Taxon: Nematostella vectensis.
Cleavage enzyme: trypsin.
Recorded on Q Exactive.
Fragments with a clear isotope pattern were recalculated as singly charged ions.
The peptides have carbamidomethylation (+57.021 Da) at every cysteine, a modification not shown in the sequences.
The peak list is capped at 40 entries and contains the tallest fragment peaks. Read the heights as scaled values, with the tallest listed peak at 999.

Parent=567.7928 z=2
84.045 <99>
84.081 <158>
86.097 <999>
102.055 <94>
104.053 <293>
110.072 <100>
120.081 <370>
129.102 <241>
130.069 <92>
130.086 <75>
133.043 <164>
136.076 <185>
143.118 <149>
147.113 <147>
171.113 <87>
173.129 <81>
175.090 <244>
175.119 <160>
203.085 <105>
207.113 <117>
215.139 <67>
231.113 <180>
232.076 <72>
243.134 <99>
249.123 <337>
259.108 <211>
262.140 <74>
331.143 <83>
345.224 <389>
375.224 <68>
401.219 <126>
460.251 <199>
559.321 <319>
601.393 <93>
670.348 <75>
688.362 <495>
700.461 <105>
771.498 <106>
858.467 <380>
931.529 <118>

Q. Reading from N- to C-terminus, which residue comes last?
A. Arginine (R)

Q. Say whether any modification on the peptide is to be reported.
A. No modification to report.

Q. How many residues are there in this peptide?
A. Residue count: 10.

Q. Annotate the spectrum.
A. {"84.045": "E-H2O immonium", "86.097": "L/I immonium", "102.055": "a1", "120.081": "F immonium", "143.118": "int GL-CO", "171.113": "int GL", "175.119": "y1", "215.139": "int LE-CO", "243.134": "int LE", "249.123": "a2", "259.108": "b2-H2O", "345.224": "y3", "460.251": "y4", "559.321": "y5", "670.348": "y6-H2O", "688.362": "y6", "858.467": "y8"}

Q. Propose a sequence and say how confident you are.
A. EFGLEVDGIR
Assignment confidence: 99%